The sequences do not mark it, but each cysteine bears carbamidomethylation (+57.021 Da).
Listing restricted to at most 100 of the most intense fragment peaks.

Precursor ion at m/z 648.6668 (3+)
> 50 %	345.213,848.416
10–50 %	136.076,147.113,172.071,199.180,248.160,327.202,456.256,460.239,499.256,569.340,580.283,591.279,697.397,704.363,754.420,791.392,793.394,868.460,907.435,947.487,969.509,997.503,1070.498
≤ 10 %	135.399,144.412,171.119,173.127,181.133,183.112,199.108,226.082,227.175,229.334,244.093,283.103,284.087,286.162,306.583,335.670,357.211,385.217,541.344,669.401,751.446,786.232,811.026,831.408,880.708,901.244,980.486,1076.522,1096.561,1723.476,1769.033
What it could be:
#1 IRDALQGNEVGSIMDPTK 0.99
Elemental formula: C81H138N24O29S; Calculated monoisotopic mass: 1942.9782 Da; Precursor mass error: +0.2 ppm; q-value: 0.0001; Neutral mass: 1942.979 Da
Labelled peaks: 848.416 (y8), 345.213 (y3), 997.503 (b9), 697.397 (b6), 868.460 (b8), 569.340 (b5), 754.420 (b7), 456.256 (b4), 460.239 (y4), 591.279 (y5), 499.256 (b9^2), 907.435 (y17-NH3^2), 969.509 (a9), 147.113 (y1), 704.363 (y6), 947.487 (y9), 172.071 (int GN), 327.202 (y3-H2O), 791.392 (y7), 248.160 (y2), 1076.522 (y10), 669.401 (a6), 541.344 (a5), 226.082 (int NE-H2O), 385.217 (b3), 199.108 (int PT), 244.093 (int NE), 980.486 (b9-NH3), 357.211 (int VGSI)

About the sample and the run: Species sampled: Sparus aurata. Conditions of this sample: material: liver; trial: overcrowding; time: 54 days. Proteolysis was carried out with trypsin. Analysis was carried out on Q Exactive.